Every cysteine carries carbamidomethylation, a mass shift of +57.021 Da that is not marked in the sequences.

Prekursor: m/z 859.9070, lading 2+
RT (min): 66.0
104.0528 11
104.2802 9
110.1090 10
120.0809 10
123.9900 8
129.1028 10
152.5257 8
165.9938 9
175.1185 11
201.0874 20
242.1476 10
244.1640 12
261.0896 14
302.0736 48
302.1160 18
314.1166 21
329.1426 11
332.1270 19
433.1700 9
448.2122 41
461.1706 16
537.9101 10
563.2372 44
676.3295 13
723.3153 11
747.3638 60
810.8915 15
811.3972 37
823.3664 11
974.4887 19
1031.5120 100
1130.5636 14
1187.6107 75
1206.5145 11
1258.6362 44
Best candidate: EAMEAGVGNIAIDGSER (prob. 99%)
Modified residues: none
Formula: C69H115N21O28S
Monoisotopic mass: 1717.7941 Da
Mass error: +3.1 ppm
Matched intensity: 66%
Precursor neutral mass: 1717.799 Da
Residues whose order the peaks leave open: E1-A2, N9-I10, G14-E16
Annotation:
175.1185: y1
448.2122: y4
563.2372: y5
676.3295: y6
747.3638: y7
974.4887: y9
1031.5120: y10
1130.5636: y11
1187.6107: y12
1258.6362: y13
201.0874: b2
332.1270: b3
461.1706: b4
314.1166: b3-H2O
261.0896: int(ME)
104.0528: M immonium

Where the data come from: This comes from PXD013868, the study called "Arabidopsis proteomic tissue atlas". The sample analysed here came from Arabidopsis thaliana. Recorded for this sample: strain: Columbia-0; genotype: wild type. The digestion used trypsin. The measurements used Q Exactive HF as the mass spectrometer and HCD for fragmentation.